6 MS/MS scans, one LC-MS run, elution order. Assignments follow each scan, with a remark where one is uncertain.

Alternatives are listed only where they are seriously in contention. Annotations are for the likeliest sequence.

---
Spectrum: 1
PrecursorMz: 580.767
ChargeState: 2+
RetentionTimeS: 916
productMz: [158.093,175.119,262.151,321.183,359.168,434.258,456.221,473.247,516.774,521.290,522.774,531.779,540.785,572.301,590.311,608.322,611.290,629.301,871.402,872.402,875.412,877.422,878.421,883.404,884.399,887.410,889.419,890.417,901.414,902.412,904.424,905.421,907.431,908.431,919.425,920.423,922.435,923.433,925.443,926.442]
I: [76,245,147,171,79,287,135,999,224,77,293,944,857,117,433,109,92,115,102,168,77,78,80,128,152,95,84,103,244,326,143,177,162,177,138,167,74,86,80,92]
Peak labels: 175.119 is y1 +R, 262.151 is y2 +S, 473.247 is y4 +PN, 434.258 is b1 +(+304.21)-E, 521.290 is b2 +S, 158.093 is y1-NH3, 359.168 is y3-NH3, 456.221 is y4-NH3, 629.301 is y6-H3PO4, 590.311 is b3-H3PO4, 531.779 is parent-H3PO4^2+
Ranked matches:
1. (+304.21)-ESS(+79.97)PNSR (confidence 0.99)
Monoisotopic mass: 1159.5195 Da | Intensity explained: 42% | Neutral mass: 1159.519 Da | Stretches of unproven order: P4-N5

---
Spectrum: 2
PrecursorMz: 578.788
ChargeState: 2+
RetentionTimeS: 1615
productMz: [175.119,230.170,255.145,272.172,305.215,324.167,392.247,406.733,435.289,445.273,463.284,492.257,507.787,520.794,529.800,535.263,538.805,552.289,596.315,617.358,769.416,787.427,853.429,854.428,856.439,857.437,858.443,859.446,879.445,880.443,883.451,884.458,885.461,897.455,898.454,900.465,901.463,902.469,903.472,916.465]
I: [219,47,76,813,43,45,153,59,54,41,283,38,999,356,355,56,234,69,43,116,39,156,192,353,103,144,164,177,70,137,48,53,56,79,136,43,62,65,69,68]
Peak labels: 175.119 is y1 +R, 272.172 is y2 +P, 392.247 is b1 +(+304.21)-S, 463.284 is b2 +A, 617.358 is b4 +PG, 255.145 is y2-NH3, 596.315 is y6-H3PO4, 445.273 is b2-H2O, 787.427 is b6-H3PO4, 435.289 is a2, 529.800 is parent-H3PO4^2+, 305.215 is intact tag
Ranked matches:
1. (+304.21)-SAPGTS(+79.97)PR (confidence 0.95)
Monoisotopic mass: 1155.5610 Da | Intensity explained: 37% | Neutral mass: 1155.561 Da | Stretches of unproven order: P3-G4, T5-S6

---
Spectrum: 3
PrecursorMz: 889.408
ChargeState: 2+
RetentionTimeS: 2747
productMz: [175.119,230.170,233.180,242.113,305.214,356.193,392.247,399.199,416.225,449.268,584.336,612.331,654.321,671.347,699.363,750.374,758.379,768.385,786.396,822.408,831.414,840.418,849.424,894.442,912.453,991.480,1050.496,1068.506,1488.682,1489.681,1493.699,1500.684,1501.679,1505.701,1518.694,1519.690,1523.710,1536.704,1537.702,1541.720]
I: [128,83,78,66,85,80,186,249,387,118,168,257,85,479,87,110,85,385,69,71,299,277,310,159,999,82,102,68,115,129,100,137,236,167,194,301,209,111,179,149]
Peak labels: 175.119 is y1 +R, 416.225 is y4 +PGS, 671.347 is y7 +PGT, 758.379 is y8 +S, 912.453 is y10 +PG, 392.247 is b1 +(+304.21)-S, 449.268 is b2 +G, 612.331 is b3 +Y, 699.363 is b4 +S, 399.199 is y4-NH3, 654.321 is y7-NH3, 894.442 is y10-H2O, 1068.506 is y12-H3PO4, 768.385 is b5-H3PO4, 584.336 is a3, 840.418 is parent-H3PO4^2+, 242.113 is int(PGS), 305.214 is intact tag
Ranked matches:
1. (+304.21)-SGYSS(+79.97)PGSPGTPGSR (confidence 0.98)
Monoisotopic mass: 1776.8004 Da | Intensity explained: 56% | Neutral mass: 1776.801 Da | Stretches of unproven order: P6-G7, P9-T11, P12-S14

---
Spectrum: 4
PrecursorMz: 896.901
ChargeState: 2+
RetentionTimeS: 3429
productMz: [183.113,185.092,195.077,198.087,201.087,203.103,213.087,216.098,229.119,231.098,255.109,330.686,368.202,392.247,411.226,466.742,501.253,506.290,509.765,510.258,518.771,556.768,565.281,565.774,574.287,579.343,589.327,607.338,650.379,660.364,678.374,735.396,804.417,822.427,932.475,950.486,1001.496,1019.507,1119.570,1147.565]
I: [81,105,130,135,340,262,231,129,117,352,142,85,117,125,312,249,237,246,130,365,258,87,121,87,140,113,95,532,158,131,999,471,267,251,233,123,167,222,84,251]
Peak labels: 392.247 is b1 +(+304.21)-S, 506.290 is b2 +N, 607.338 is b3 +T, 678.374 is b4 +A, 735.396 is b5 +G, 822.427 is b6 +S, 950.486 is b7 +Q, 201.087 is y2-H2O, 589.327 is b3-H2O, 660.364 is b4-H2O, 804.417 is b6-H2O, 932.475 is b7-H2O, 1019.507 is b8-H3PO4, 1147.565 is b9-H3PO4, 579.343 is a3, 650.379 is a4, 198.087 is int(NT-H2O), 203.103 is int(ET-CO), 213.087 is int(ET-H2O), 216.098 is int(NT), 229.119 is int(VE), 231.098 is int(ET)
Ranked matches:
1. (+304.21)-SNTAGSQS(+79.97)QVETEA (confidence 0.95)
2. (+304.21)-SNTAGS(+79.97)QSQVETEA (confidence 0.05)
Monoisotopic mass: 1791.7849 Da | Intensity explained: 67% | Neutral mass: 1791.787 Da | Stretches of unproven order: S8-A14

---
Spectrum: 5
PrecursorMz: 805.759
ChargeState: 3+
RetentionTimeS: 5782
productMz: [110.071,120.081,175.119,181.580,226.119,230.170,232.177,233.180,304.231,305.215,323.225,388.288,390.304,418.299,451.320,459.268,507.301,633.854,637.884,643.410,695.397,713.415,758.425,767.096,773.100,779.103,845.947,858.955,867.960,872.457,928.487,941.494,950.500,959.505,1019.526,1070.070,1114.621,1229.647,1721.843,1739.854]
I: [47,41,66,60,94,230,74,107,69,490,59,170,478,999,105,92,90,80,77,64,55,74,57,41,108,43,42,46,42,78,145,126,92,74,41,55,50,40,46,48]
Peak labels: 713.415 is y3 +K(+304.21)DF, 637.884 is y5^2+ +EK(+304.21), 695.397 is y6^2+ +D, 418.299 is b1 +(+304.21)-L, 643.410 is b3 +PQ, 950.500 is y11-H3PO4^2+, 390.304 is a1, 773.100 is parent-H3PO4^3+, 226.119 is int(PQ), 120.081 is imm. F, 305.215 is intact tag
Ranked matches:
1. (+304.21)-LPQTS(+79.97)DDEK(+304.21)K(+304.21)DF (confidence 0.50)
2. (+304.21)-LPQT(+79.97)SDDEK(+304.21)K(+304.21)DF (confidence 0.35)
Neutral mass: 2414.255 Da

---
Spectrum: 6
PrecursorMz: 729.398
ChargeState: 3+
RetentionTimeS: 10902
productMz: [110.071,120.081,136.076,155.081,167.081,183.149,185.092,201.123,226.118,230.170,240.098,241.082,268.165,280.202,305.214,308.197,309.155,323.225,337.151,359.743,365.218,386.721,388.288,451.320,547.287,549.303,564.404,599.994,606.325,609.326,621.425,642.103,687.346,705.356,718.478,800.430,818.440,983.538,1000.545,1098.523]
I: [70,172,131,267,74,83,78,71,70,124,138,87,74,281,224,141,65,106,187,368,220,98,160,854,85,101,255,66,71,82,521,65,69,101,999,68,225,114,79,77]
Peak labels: 451.320 is y1 +K(+304.21), 621.425 is y3 +AV, 718.478 is y4 +P, 359.743 is y4^2+, 167.081 is int(SP-H2O), 185.092 is int(SP), 201.123 is int(VT), 268.165 is int(PAV), 120.081 is imm. F, 305.214 is intact tag
Ranked matches:
1. (+304.21)-NVTS(+79.97)LFSFTSPAVK(+304.21) (confidence 0.25)
2. (+304.21)-NVT(+79.97)SLFSFTSPAVK(+304.21) (confidence 0.15)
3. (+304.21)-NVTSLFSFTS(+79.97)PAVK(+304.21) (confidence 0.05)
4. (+304.21)-NVTSLFS(+79.97)FTSPAVK(+304.21) (confidence 0.05)
Neutral mass: 2185.172 Da

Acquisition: Taxon: Homo sapiens. Organoids were sonicated and digested with trypsin on S-Traps, then labelled in five TMTpro 16-plexes with a pooled reference channel. Peptides were split for high-pH reverse-phase fractionation (8 fractions) and Fe-NTA phosphopeptide enrichment (5 fractions), then analysed on an Orbitrap Fusion Lumos. The sample: material: cortical organoids. enzyme=trypsin. The spectra come from Orbitrap Fusion Lumos, and fragmentation was by HCD.